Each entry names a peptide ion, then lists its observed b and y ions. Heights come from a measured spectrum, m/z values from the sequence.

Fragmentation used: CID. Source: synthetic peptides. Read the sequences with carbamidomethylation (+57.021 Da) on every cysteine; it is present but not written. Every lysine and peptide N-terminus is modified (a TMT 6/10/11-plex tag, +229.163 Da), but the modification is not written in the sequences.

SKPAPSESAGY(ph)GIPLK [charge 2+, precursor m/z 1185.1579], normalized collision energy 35
376.276=130 (y1)
489.360=20 (y2)
586.413=410 (y3)
607.823=40 (y9++)
657.377=30 (b9++)
674.460=170 (b2)
685.888=30 (b10++)
699.497=60 (y4)
715.860=10 (y11++)
756.518=40 (y5)
764.387=10 (y12++)
771.513=30 (b3)
835.913=40 (b12++)
842.550=140 (b4)
848.431=80 (y14++)
892.455=30 (b13++)
939.603=30 (b5)
940.982=40 (b14++)
997.524=50 (b15++)
999.548=20 (y6)
1026.635=50 (b6)
1056.569=90 (y7)
1127.606=1000 (y8)
1155.677=210 (b7)
1214.638=50 (y9)
1242.709=50 (b8)
1313.747=40 (b9)
1370.768=30 (b10)
1430.713=30 (y11)
1527.766=110 (y12)
1598.803=80 (y13)
1613.798=20 (b11)
1670.819=30 (b12)
1695.856=110 (y14)
1783.903=210 (b13)
1994.040=50 (b15)

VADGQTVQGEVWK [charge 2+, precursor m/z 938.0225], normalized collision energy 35
329.239=110 (b1)
376.276=170 (y1)
400.276=100 (b2)
515.303=930 (b3)
562.355=330 (y2)
572.324=50 (b4)
661.423=250 (y3)
700.383=160 (b5)
773.907=20 (y12++)
790.466=50 (y4)
801.430=160 (b6)
847.488=280 (y5)
900.499=220 (b7)
975.546=210 (y6)
1028.557=190 (b8)
1074.615=140 (y7)
1085.579=40 (b9)
1175.662=170 (y8)
1214.621=250 (b10)
1303.721=30 (y9)
1313.690=250 (b11)
1360.742=1000 (y10)
1475.769=120 (y11)
1499.769=140 (b12)
1546.806=190 (y12)

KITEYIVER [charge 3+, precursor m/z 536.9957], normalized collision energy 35
175.119=220 (y1)
294.218=190 (b1++)
304.162=10 (y2)
350.760=130 (b2++)
401.284=120 (b3++)
403.230=50 (y3)
465.805=470 (b4++)
516.314=70 (y4)
547.337=550 (b5++)
587.428=30 (b1)
603.879=810 (b6++)
653.413=810 (b7++)
679.377=200 (y5)
700.512=10 (b2)
717.934=1000 (b8++)
808.420=100 (y6)
909.468=140 (y7)
930.602=10 (b4)
1022.552=80 (y8)
1093.666=30 (b5)
1206.750=40 (b6)

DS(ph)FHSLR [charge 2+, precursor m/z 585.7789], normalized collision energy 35
175.119=110 (y1)
288.203=160 (y2)
345.197=1000 (b1)
375.235=310 (y3)
398.665=50 (b4++)
413.684=30 (y6++)
442.181=20 (b5++)
498.723=60 (b6++)
512.195=560 (b2)
659.264=890 (b3)
796.323=220 (b4)
826.361=680 (y6)
883.355=20 (b5)
996.439=70 (b6)

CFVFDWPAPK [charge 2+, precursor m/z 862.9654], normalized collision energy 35
376.276=40 (y1)
390.201=60 (b1)
473.328=480 (y2)
537.269=90 (b2)
544.366=60 (y3)
545.300=10 (y7++)
636.338=150 (b3)
641.418=350 (y4)
783.406=90 (b4)
827.498=750 (y5)
898.433=1000 (b5)
942.525=60 (y6)
1084.512=260 (b6)
1089.593=110 (y7)
1181.565=20 (b7)
1188.661=40 (y8)
1252.602=180 (b8)
1335.730=30 (y9)

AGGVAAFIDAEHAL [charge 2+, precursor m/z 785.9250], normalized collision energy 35
340.198=70 (y3)
415.250=10 (b3)
469.241=10 (y4)
514.319=40 (b4)
540.278=60 (y5)
585.356=60 (b5)
655.305=40 (y6)
656.393=140 (b6)
684.859=1000 (b12++)
720.378=890 (b13++)
768.389=20 (y7)
803.461=140 (b7)
915.457=30 (y8)
916.545=130 (b8)
986.494=20 (y9)
1031.572=280 (b9)
1057.531=20 (y10)
1102.609=100 (b10)
1213.621=10 (y12)
1231.652=500 (b11)
1270.643=10 (y13)

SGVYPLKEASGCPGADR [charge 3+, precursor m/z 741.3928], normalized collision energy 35
317.202=40 (b1)
374.224=70 (b2)
445.693=90 (y9++)
473.292=190 (b3)
515.257=130 (y5)
602.379=260 (b7++)
636.355=270 (b4)
666.900=480 (b8++)
675.288=40 (y6)
688.843=190 (y11++)
702.419=250 (b9++)
733.408=30 (b5)
745.935=50 (b10++)
774.445=110 (b11++)
793.912=470 (y13++)
819.341=130 (y8)
846.492=90 (b6)
854.461=490 (b12++)
875.443=280 (y14++)
890.378=220 (y9)
924.977=40 (y15++)
931.498=110 (b14++)
953.488=210 (y16++)
967.016=110 (b15++)
1019.421=140 (y10)
1024.530=1000 (b16++)
1203.750=10 (b7)
1332.793=10 (b8)
1376.679=10 (y11)
1586.816=10 (y13)

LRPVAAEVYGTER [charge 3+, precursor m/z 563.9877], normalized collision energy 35
175.119=242 (y1)
203.108=15 (y3++)
250.181=45 (b2++)
298.708=30 (b3++)
304.162=106 (y2)
313.151=45 (y5++)
343.254=106 (b1)
348.242=61 (b4++)
383.760=61 (b5++)
405.209=151 (y3)
419.279=227 (b6++)
427.206=76 (y7++)
462.231=470 (y4)
462.725=121 (y8++)
483.800=1000 (b7++)
498.243=424 (y9++)
499.355=303 (b2)
533.335=818 (b8++)
547.777=682 (y10++)
596.408=76 (b3)
614.866=424 (b9++)
625.294=727 (y5)
643.377=758 (b10++)
674.354=91 (y12++)
693.901=455 (b11++)
724.362=712 (y6)
758.422=849 (b12++)
766.514=500 (b5)
837.551=45 (b6)
853.405=151 (y7)
924.442=151 (y8)
966.593=242 (b7)
995.479=76 (y9)
1065.662=121 (b8)
1191.600=76 (y11)
1228.725=30 (b9)

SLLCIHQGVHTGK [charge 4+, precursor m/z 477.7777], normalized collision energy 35
257.496=11 (y5+++)
267.676=156 (y3++)
276.503=11 (y6+++)
317.202=22 (b1)
336.206=78 (y4++)
364.875=156 (y8+++)
376.276=256 (y1)
385.740=22 (y5++)
402.570=89 (y9+++)
414.250=100 (y6++)
430.286=300 (b2)
433.297=567 (y2)
455.913=133 (y10+++)
458.922=1000 (b10+++)
477.276=33 (b6++)
492.605=311 (b11+++)
493.608=22 (y11+++)
511.612=311 (b12+++)
531.303=33 (y12+++)
534.345=444 (y3)
541.305=367 (b7++)
543.370=489 (b3)
546.809=389 (y8++)
569.816=278 (b8++)
603.351=189 (y9++)
619.350=878 (b9++)
671.404=33 (y4)
683.367=89 (y10++)
687.879=467 (b10++)
703.401=500 (b4)
816.485=456 (b5)
827.494=33 (y6)
953.544=11 (b6)

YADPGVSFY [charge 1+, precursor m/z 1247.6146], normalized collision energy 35
393.234=40 (b1)
464.271=60 (b2)
579.298=1000 (b3)
669.324=90 (y6)
733.372=60 (b5)
832.440=190 (b6)
919.472=100 (b7)
1066.541=110 (b8)